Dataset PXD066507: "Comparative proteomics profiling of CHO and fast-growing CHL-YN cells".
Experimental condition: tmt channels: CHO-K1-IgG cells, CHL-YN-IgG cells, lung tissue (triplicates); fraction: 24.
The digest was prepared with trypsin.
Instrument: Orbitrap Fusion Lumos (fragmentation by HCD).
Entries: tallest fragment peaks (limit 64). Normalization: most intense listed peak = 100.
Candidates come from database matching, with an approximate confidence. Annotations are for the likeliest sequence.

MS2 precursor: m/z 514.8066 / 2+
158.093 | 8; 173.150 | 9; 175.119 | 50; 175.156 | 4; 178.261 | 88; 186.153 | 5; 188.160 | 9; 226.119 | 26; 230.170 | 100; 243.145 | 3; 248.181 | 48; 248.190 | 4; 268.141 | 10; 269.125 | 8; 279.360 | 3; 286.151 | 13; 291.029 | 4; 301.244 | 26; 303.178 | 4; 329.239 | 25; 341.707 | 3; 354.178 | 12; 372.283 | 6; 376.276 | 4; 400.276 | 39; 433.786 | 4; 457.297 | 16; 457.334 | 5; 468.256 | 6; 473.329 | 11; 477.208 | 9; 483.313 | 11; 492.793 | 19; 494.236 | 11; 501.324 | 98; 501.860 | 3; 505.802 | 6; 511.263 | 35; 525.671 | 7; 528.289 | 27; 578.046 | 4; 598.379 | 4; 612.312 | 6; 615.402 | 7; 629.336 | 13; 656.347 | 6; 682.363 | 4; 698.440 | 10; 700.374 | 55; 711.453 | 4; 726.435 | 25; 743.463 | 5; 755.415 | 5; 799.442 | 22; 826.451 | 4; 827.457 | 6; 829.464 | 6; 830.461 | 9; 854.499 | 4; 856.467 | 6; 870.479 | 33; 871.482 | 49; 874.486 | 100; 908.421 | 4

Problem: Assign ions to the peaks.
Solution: {"158.093": "y1-NH3", "175.119": "y1", "226.119": "PQ internal", "230.170": "cleaved tag", "286.151": "y2-NH3", "301.244": "a1", "303.178": "y2", "329.239": "b1", "354.178": "PQQ internal", "372.283": "a2", "400.276": "b2", "473.329": "a3", "483.313": "b3-H2O", "501.324": "b3", "505.802": "p-H2O++", "511.263": "y4-NH3", "528.289": "y4", "598.379": "b4", "612.312": "y5-NH3", "629.336": "y5", "682.363": "y6-H2O", "698.440": "a5", "700.374": "y6", "726.435": "b5", "854.499": "b6"}

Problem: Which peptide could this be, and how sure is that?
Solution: [TMT6plex]-VATPQQR - confident

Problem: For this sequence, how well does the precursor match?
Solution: Compared with the calculated m/z (514.8061), the error amounts to +0.9 ppm.

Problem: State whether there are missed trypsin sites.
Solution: No site was missed.

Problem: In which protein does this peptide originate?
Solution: Farnesyl pyrophosphate synthase (Fdps, A0A9J7HAE3), residues 344 to 350.